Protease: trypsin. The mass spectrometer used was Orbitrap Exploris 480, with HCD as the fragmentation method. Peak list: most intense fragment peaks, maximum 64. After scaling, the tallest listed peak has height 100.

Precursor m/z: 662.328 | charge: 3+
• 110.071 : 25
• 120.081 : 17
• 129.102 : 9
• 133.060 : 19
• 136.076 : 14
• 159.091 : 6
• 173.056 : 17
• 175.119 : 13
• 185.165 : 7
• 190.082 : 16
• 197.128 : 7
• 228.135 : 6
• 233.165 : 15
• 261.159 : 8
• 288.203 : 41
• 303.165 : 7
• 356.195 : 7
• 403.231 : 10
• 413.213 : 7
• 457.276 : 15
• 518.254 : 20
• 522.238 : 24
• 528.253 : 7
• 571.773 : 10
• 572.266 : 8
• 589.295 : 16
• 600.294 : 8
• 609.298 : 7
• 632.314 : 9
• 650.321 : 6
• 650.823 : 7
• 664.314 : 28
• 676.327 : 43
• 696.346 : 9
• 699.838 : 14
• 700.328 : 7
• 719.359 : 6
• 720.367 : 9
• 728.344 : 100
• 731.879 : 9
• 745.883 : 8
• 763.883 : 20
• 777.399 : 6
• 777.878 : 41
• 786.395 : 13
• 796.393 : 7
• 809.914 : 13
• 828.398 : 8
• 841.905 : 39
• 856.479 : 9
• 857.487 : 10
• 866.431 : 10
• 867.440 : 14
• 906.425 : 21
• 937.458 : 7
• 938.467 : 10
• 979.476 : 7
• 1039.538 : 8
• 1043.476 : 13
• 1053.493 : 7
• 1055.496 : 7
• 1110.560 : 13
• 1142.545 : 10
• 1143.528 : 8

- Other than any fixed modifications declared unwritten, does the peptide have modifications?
  The answer is yes: oxidation on M1 and carbamidomethylation on C4.

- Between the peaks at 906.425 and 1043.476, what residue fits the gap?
  A difference of 137.051 is observed; it matches histidine (H), residue mass 137.059.

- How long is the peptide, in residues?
  Its length is 18 residues.

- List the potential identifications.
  {"M(ox)REC(cam)ISIHVGQAGVQIGN": 0.99}

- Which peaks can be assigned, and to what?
  728.344 is b13 2+ | 777.878 is b14 2+ | 841.905 is b15 2+ | 664.314 is b11 2+ | 110.071 is immonium H | 522.238 is b8 2+ | 906.425 is b7 | 133.060 is y1 | 173.056 is y2-NH3 | 190.082 is y2 | 699.838 is b12 2+ | 1043.476 is b8 | 571.773 is b9 2+ | 1142.545 is b9 | 600.294 is b10 2+ | 303.165 is y3 | 356.195 is int(VGQA) | 413.213 is y4-H2O | 979.476 is b8-CH4SO | 228.135 is int(VQ)

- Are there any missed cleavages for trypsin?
  After R2; 1 in total.

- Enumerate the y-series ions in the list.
  y1, y2 and y3.

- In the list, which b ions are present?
  b7, b8, b9, b10, b11, b12, b13, b14 and b15.